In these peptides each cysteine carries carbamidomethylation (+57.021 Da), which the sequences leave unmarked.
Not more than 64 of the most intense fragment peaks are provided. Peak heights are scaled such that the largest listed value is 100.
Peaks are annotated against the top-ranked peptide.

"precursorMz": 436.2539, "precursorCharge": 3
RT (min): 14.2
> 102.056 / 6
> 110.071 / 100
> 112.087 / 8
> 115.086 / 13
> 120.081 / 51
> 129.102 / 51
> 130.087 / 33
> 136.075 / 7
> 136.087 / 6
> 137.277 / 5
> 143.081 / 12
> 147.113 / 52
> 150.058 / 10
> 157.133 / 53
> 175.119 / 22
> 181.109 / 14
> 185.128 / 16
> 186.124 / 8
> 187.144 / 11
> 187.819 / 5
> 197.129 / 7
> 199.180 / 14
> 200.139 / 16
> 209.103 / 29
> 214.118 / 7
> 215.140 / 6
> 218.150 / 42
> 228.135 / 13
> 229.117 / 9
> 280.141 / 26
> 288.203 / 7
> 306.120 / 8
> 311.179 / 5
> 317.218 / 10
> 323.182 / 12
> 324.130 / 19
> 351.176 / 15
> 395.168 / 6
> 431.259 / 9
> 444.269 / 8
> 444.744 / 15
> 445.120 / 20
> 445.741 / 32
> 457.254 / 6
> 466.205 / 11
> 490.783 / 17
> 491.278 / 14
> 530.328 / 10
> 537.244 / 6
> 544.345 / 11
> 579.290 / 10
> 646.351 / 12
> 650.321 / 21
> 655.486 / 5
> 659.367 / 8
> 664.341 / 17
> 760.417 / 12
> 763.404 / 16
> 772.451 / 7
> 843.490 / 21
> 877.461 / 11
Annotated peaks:
- 147.113: y1 +K
- 218.150: y2 +A
- 317.218: y3 +V
- 431.259: y4 +N
- 544.345: y5 +L
- 772.451: y7 +DI
- 843.490: y8 +A
- 490.783: y9^2 +H
- 185.128: b2 +LA
- 650.321: b7
- 763.404: b8 +I
- 129.102: y1-18
- 130.087: y1-17
- 200.139: y2-18
- 157.133: a2
- 214.118: AAA internal
- 280.141: AAH internal
- 324.130: HAD internal
- 351.176: AAAH internal
- 395.168: AHAD internal
- 110.071: H immonium
Candidate: LAAAHADILNVAK
P(correct): 99%
Modified residues: none; Calculated mass: 1305.7405 Da; Share of listed intensity explained: 53%; Bond coverage: 10 of 12; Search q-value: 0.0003

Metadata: The sample was digested using trypsin. Run on Q Exactive, fragmented with HCD.